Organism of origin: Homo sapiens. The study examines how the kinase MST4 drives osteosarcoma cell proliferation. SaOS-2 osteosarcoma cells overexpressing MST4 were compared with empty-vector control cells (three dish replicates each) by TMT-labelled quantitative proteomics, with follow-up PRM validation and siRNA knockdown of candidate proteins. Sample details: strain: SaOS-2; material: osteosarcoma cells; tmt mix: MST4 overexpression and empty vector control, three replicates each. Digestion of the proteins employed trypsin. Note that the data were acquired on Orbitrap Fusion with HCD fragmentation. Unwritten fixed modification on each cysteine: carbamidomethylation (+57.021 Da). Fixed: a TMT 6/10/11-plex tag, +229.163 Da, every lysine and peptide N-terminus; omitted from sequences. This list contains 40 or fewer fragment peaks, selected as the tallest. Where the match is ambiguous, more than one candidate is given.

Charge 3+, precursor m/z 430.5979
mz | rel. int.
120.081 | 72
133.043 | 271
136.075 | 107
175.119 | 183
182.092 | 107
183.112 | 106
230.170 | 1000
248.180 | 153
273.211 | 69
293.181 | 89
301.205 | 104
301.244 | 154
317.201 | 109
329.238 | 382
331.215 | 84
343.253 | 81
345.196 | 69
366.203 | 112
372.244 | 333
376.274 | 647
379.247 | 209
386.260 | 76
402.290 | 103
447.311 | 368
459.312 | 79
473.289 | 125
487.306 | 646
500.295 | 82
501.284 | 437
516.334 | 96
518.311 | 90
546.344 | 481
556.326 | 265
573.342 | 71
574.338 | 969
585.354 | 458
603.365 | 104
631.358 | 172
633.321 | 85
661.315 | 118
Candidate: no peptide assigned
Measured neutral mass: 1288.772 Da